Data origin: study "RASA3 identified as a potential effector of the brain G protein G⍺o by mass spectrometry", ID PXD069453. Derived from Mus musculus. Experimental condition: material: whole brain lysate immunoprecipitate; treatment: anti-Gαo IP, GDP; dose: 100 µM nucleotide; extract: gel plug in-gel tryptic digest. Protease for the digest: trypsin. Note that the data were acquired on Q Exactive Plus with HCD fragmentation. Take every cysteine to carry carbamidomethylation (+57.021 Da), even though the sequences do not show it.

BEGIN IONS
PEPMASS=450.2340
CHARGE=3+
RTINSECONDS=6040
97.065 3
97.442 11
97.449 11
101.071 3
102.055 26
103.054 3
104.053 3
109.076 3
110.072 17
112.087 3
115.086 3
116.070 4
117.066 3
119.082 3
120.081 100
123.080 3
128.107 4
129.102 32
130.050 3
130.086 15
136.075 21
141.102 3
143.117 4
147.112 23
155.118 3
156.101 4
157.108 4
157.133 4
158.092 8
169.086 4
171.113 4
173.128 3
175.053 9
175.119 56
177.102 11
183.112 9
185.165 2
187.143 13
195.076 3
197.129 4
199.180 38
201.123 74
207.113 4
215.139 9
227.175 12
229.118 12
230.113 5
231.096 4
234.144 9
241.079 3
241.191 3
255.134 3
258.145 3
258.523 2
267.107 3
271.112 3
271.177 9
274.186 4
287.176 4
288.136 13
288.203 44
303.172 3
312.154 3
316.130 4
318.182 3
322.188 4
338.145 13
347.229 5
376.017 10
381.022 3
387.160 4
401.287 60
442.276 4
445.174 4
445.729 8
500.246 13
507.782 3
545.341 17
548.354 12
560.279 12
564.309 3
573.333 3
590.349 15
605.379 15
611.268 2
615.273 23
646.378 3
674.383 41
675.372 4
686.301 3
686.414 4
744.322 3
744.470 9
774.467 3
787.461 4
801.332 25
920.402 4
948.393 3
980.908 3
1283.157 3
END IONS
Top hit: N(+0.98)LRDDEGFIIR (prob. 98%)
PTMs: deamidation on N1; Elemental formula: C58H93N17O20; Calculated mass: 1347.6783 Da; Precursor error: +1.4 ppm; Bonds covered: 8 of 10; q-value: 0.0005
Fragment matches: 102.06 -> immonium E; 112.09 -> immonium R-NH3; 120.08 -> immonium F; 157.11 -> y1-H2O; 158.09 -> y1-NH3; 175.12 -> y1; 199.18 -> internal II-CO; 201.12 -> a2; 227.18 -> internal II; 229.12 -> b2; 271.18 -> y2-NH3; 288.20 -> y2; 318.18 -> internal GFI; 387.16 -> internal RDD; 401.29 -> y3; 500.25 -> b4; 548.35 -> y4; 605.38 -> y5; 615.27 -> b5; 744.32 -> b6; 801.33 -> b7